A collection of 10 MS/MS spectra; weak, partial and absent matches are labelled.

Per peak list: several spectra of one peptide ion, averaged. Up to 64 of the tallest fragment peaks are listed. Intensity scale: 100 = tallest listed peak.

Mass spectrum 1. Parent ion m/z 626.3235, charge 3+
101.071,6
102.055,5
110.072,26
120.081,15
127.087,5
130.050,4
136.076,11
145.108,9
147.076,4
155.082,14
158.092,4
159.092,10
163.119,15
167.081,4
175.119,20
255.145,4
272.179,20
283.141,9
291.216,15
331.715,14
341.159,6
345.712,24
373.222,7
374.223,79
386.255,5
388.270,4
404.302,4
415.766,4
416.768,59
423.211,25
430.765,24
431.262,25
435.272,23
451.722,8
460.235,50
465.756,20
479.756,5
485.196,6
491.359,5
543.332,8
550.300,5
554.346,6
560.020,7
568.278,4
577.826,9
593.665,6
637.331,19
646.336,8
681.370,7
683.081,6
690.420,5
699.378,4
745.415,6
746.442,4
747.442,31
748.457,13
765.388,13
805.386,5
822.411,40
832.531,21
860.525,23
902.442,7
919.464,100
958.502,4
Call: (+144.10)-K(+144.10)GS(+79.97)FGLPGQSDFLR
Certainty: confident
Next best: n/a
Elemental formula: C76[13C]6H130N21[15N]2O25P
Annotated peaks:
919.464,y8
374.223,b5-H3PO4++
460.235,y8++
822.411,y7
747.442,b5-H3PO4
431.262,b6-H3PO4++ iso1
423.211,b5++
345.712,b4-H3PO4++
430.765,b6-H3PO4++
860.525,b6-H3PO4
435.272,y3
272.179,b3-H3PO4++
175.119,y1
637.331,y5
120.081,imm(F)
155.082,internal-PG
748.457,b5-H3PO4 iso1
765.388,y6
145.108,tag ion
283.141,internal-PGQ
451.722,y8-NH3++
902.442,y8-NH3
101.071,imm(Q)
593.665,parent-H3PO4+++
485.196,internal-PGQSD
550.300,y4
479.756,b6++
690.420,b4-H3PO4
127.087,internal-PG-CO
805.386,y7-NH3
958.502,b6
158.092,y1-NH3

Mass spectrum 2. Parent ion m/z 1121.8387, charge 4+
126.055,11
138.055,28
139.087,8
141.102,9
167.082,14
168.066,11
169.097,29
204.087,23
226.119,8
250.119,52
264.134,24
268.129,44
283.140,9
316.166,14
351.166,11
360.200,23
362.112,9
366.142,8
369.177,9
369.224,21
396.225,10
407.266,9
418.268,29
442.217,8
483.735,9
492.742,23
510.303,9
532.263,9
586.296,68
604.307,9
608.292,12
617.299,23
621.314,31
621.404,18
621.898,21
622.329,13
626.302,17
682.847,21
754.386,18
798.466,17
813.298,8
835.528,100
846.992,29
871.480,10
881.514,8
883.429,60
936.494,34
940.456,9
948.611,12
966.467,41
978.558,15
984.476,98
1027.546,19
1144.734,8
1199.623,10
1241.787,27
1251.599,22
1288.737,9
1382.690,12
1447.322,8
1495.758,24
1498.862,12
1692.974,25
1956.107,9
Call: (+144.10)-SQPEPAETPSTLLPAFPQGPLQPPS(+79.97)PPPC(+57.02)PPVIPPK(+144.10)PPR
Certainty: probable
Next best: n/a
Elemental formula: C198[13C]6H320N49[15N]2O58PS
Annotated peaks:
835.528,y6
984.476,b8
586.296,b4
883.429,b7
966.467,b8-H2O
846.992,y14++
169.097,internal-PA
418.268,y6++
1241.787,y10
1692.974,y14
360.200,b2
1251.599,b11-H2O
369.224,y3
1027.546,y17++
754.386,b6
798.466,y13++
978.558,y17-H3PO4++
316.166,internal-PAF
1498.862,y12
948.611,y7
1382.690,b12
396.225,internal-QGPL
283.140,internal-PQG
362.112,internal-PPS(+79.97)
141.102,internal-PA-CO
407.266,internal-PPVI
1956.107,y17-H3PO4
1144.734,y9
226.119,internal-QP

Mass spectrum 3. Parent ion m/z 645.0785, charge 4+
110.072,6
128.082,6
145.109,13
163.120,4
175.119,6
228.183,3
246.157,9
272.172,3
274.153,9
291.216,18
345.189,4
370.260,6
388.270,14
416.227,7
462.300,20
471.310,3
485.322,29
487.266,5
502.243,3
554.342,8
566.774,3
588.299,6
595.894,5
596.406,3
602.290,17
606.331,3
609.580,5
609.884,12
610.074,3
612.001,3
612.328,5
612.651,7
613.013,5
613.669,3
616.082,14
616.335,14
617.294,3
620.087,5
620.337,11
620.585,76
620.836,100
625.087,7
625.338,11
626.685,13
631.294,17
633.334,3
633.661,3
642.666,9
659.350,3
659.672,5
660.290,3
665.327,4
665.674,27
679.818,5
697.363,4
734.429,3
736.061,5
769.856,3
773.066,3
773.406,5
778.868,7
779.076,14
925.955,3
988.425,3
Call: (+144.10)-EAAADTSGREEPPTPK(+144.10)S(+79.97)PPK(+144.10)
Certainty: probable
Next best: n/a
Elemental formula: C99[13C]9H178N28[15N]3O39P
Annotated peaks:
620.836,parent-H3PO4++++ iso1
620.585,parent-H3PO4++++
485.322,y3
462.300,y6-H3PO4++
291.216,y1
602.290,b5
631.294,b11++
388.270,y2
145.109,tag ion
609.884,y9-H3PO4++
246.157,a1
274.153,b1
642.666,b16+++
554.342,y4-H3PO4
778.868,b14++
416.227,b3
370.260,y2-H2O
487.266,b4
679.818,b12++
345.189,b2
659.350,y15+++
471.310,internal-TPK(+144.10)
769.856,b14-H2O++
566.774,b10++
502.243,b9++

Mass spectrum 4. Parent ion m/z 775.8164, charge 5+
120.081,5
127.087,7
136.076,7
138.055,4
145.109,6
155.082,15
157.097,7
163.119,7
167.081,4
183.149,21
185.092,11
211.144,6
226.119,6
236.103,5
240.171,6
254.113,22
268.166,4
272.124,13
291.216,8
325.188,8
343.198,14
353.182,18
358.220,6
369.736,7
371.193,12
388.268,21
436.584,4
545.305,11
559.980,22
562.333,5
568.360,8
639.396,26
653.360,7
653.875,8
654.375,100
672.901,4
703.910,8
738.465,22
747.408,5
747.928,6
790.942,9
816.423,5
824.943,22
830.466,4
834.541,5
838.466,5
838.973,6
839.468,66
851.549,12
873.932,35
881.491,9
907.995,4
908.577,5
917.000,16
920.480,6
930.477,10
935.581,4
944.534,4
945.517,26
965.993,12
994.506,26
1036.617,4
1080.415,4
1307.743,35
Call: (+144.10)-VGGPLAVLGPS(+79.97)RSSEDLAGPLPSSVPSSTTSSK(+144.10)PK(+144.10)
Certainty: unlikely
Next best: (+144.10)-VGGPLAVLGPSRS(+79.97)SEDLAGPLPSSVPSSTTSSK(+144.10)PK(+144.10), unlikely; (+144.10)-VGGPLAVLGPSRSS(+79.97)EDLAGPLPSSVPSSTTSSK(+144.10)PK(+144.10), unlikely
The fragments leave the site open.
Annotated peaks for the first candidate:
654.375,y10++
839.468,y14++
1307.743,y10
873.932,b16++
994.506,b19++
945.517,b19-H3PO4++
639.396,b6
824.943,b16-H3PO4++
738.465,b7
559.980,y14+++
254.113,internal-PSS-H2O
388.268,y2
183.149,internal-PL-CO
917.000,b18-H3PO4++
155.082,internal-GP
272.124,internal-PSS
371.193,internal-PSSV
965.993,b18++
851.549,b8
185.092,internal-PS
930.477,b17++
881.491,b17-H3PO4++
790.942,y13++
291.216,y1
703.910,y11++
568.360,b5
325.188,internal-GGPL
157.097,internal-PS-CO
127.087,internal-GP-CO
145.109,tag ion
211.144,internal-PL
358.220,b3
226.119,internal-AGP
816.423,b15++
562.333,y8++
908.577,b9
944.534,y16++
830.466,y14-H2O++
935.581,y6
436.584,y10+++
167.081,internal-PS-H2O
268.166,internal-GPL
1036.617,y7

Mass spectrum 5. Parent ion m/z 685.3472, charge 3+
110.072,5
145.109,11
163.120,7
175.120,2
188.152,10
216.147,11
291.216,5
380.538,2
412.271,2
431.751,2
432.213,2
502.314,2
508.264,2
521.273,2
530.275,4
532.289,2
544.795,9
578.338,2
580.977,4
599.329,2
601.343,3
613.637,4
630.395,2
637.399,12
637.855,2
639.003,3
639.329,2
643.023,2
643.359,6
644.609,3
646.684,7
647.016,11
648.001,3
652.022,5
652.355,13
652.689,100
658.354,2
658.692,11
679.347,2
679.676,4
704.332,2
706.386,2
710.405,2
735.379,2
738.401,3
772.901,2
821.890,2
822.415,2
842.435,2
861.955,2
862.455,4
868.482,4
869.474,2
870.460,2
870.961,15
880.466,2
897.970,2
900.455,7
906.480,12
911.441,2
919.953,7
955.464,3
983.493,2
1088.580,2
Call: (+144.10)-APVSGSRS(+79.97)PEREASGAK(+144.10)
Certainty: probable
Next best: (+144.10)-APVS(+79.97)GSRSPEREASGAK(+144.10), unlikely
The fragments leave the site open.
Elemental formula: C76[13C]6H141N26[15N]2O31P
Annotated peaks for the first candidate:
652.689,parent-H3PO4+++
870.961,y16-H3PO4++
216.147,b1
145.109,tag ion
188.152,a1
544.795,y9++
919.953,y16++
643.359,b6
291.216,y1
679.676,parent-NH3+++
613.637,y16+++
868.482,b8-H3PO4
821.890,y14++
431.751,y7++
679.347,parent-H2O+++
772.901,y14-H3PO4++
706.386,y6
869.474,b8-H3PO4 iso1
412.271,b3
911.441,y16-NH3++
1088.580,y9

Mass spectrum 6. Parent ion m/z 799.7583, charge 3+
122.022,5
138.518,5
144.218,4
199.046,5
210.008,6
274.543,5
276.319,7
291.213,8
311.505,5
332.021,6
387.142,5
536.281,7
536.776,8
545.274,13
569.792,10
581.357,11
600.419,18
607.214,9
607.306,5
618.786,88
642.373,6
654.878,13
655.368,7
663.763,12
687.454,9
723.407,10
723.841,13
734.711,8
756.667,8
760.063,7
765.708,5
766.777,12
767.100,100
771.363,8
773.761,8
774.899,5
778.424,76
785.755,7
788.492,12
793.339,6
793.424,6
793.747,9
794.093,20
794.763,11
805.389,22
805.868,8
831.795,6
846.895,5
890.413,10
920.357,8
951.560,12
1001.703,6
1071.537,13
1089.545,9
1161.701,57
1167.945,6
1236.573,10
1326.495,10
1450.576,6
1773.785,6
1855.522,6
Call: (+144.10)-RS(+79.97)SQGVLHM(+15.99)PLYTSPIVK(+144.10)
Certainty: possible
Next best: (+144.10)-RSS(+79.97)QGVLHM(+15.99)PLYTSPIVK(+144.10), possible
The fragments leave the site open.
Annotated peaks for the first candidate:
767.100,parent-H3PO4+++
618.786,b9++
778.424,parent-CH4SO+++
1161.701,y9
805.389,b12++
794.093,parent-NH3+++
600.419,y4
1071.537,b8-H2O
545.274,b8++
654.878,y10++
723.841,b11++
788.492,y6
951.560,y7
581.357,y9++
890.413,b14-H2O++
723.407,y11++
569.792,b9-H3PO4++
1236.573,b9
793.747,parent-H2O+++
687.454,y5
1089.545,b8
536.776,b8-H2O++ iso1
291.213,y1
655.368,y10++ iso1
536.281,b8-H2O++
846.895,b13-H2O++

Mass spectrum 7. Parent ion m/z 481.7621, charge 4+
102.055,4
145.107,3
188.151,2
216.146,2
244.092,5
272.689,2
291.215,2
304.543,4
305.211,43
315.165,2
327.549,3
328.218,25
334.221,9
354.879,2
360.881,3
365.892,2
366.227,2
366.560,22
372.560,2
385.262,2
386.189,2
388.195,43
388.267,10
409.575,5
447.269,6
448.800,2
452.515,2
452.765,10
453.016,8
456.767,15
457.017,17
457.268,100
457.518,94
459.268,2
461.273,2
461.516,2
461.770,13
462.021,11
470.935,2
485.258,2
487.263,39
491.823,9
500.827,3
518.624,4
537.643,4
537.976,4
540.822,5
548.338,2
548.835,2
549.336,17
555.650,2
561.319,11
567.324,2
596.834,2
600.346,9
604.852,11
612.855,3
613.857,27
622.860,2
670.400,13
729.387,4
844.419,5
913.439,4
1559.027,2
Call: (+144.10)-AGDVLEDS(+79.97)PK(+144.10)RPK(+144.10)
Certainty: confident
Next best: n/a
Elemental formula: C72[13C]9H139N21[15N]3O27P
Annotated peaks:
457.268,parent-H3PO4++++
457.518,parent-H3PO4++++ iso1
388.195,b3
305.211,y5+++
487.263,b4
613.857,y8-H3PO4++
549.336,y7-H3PO4++
670.400,y9-H3PO4++
388.267,y2
600.346,b5
491.823,y6-H3PO4++
844.419,b7
729.387,b6
102.055,imm(E)
913.439,b8-H3PO4
360.881,y6+++
145.107,tag ion
291.215,y1
272.689,y3++
448.800,y5-NH3++
188.151,a1
459.268,a4
216.146,b1

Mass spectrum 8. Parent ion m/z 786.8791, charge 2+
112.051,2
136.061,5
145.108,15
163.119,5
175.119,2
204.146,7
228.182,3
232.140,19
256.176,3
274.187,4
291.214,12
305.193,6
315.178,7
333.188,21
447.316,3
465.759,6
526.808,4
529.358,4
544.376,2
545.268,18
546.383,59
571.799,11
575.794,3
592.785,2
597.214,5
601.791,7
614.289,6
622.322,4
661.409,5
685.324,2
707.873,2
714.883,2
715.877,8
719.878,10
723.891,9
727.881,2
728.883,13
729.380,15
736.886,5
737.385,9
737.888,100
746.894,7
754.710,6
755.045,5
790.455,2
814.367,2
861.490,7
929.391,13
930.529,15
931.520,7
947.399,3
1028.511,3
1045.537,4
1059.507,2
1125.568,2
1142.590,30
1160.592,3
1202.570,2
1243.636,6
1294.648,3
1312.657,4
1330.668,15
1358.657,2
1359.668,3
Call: (+144.10)-STPDS(+79.97)AEDVRK(+144.10)
Certainty: confident
Next best: n/a
Elemental formula: C56[13C]6H106N17[15N]2O26P
Annotated peaks:
737.888,parent-H3PO4++
546.383,y3
1142.590,y9-H3PO4
333.188,b2
232.140,b1
545.268,b4
145.108,tag ion
929.391,b8-H3PO4
291.214,y1
571.799,y9-H3PO4++
204.146,a1
861.490,y6
315.178,b2-H2O
1243.636,y10-H3PO4
465.759,y7-H3PO4++
305.193,a2
614.289,b5-H3PO4
661.409,y4
1045.537,y8-H3PO4
274.187,y1-NH3
622.322,y10-H3PO4++
529.358,y3-NH3
228.182,internal-VR-CO
447.316,y2
256.176,internal-VR
685.324,b6-H3PO4
790.455,y5
592.785,b10-H3PO4++
814.367,b7-H3PO4

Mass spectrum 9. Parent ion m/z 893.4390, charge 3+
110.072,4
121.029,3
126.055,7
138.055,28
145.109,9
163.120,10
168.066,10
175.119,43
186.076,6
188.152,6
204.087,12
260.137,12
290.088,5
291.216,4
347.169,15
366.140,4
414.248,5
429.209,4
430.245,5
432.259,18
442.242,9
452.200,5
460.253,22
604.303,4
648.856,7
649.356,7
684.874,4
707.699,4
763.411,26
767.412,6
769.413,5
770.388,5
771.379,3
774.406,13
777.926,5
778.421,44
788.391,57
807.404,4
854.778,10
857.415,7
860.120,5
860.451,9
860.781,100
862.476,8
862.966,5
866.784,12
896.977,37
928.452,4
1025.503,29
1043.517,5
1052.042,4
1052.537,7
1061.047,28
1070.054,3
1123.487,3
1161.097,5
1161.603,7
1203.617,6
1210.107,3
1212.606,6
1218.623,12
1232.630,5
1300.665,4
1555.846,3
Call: (+144.10)-DSLPSGPREEAK(+144.10)PAS(+79.97)PSSVQDR
Certainty: confident
Next best: n/a
Elemental formula: C103[13C]6H181N32[15N]2O42P
Annotated peaks:
860.781,parent-H3PO4+++
788.391,y7
778.421,b12++
175.119,y1
896.977,b15-H3PO4++
1025.503,y10-H3PO4
1061.047,y19-H3PO4++
460.253,b3
432.259,a3
347.169,b2
260.137,b1
145.109,tag ion
442.242,b3-H2O
862.476,b14++
1161.603,y21-H3PO4++ iso1
649.356,y11-H3PO4++
857.415,y8-H3PO4
1203.617,b21-H3PO4++
1212.606,b10
770.388,y7-H2O
862.966,b14++ iso1
769.413,b12-H2O++
1161.097,y21-H3PO4++
604.303,y5
928.452,y9-H3PO4
684.874,y12-H3PO4++
429.209,y8-H3PO4++
1555.846,b12
771.379,y7-NH3
1210.107,y21++
1123.487,y10

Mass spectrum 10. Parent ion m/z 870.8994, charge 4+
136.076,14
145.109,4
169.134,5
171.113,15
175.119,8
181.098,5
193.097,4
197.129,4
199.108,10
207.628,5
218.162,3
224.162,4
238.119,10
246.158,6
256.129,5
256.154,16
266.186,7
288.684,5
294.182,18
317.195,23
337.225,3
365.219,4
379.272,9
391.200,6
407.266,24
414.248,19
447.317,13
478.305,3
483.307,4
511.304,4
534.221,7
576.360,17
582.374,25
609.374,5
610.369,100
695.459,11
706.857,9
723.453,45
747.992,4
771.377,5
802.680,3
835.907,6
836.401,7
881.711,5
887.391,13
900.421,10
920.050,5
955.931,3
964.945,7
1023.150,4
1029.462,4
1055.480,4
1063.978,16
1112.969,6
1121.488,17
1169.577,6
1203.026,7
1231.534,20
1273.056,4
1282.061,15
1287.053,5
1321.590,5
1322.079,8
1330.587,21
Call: (+144.10)-TAPPVLPTGYDS(+79.97)EEEEESRPMSYDEK(+144.10)R
Certainty: confident
Next best: n/a
Elemental formula: C140[13C]6H227N36[15N]2O56PS
Annotated peaks:
610.369,b5
723.453,b6
582.374,a5
407.266,internal-PPVL
317.195,b2
1330.587,y21-H3PO4++
1231.534,y19-H3PO4++
414.248,b3
294.182,internal-PPV
1121.488,y17-H3PO4++
576.360,y3
1063.978,y16-H3PO4++
171.113,internal-PT-CO
1282.061,y20-H3PO4++
136.076,imm(Y)
447.317,y2
695.459,a6
238.119,internal-PTG-H2O
900.421,y13++
199.108,internal-PT
706.857,y10++
175.119,y1
1203.026,y18-H3PO4++
534.221,internal-PTGYD
836.401,y12++ iso1
964.945,y14++
246.158,b1
1112.969,y16++
835.907,y12++
1169.577,y8
920.050,y21+++
181.098,internal-PT-H2O
288.684,y3++
771.377,y11++
256.129,internal-PTG
169.134,internal-PV-CO
224.162,y2++
145.109,tag ion
483.307,a4
365.219,internal-APPV
197.129,internal-PV
1029.462,y15++
511.304,b4
218.162,a1
955.931,y14-H2O++

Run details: Organism(s): Mus musculus. For these spectra the fragmentation method was HCD.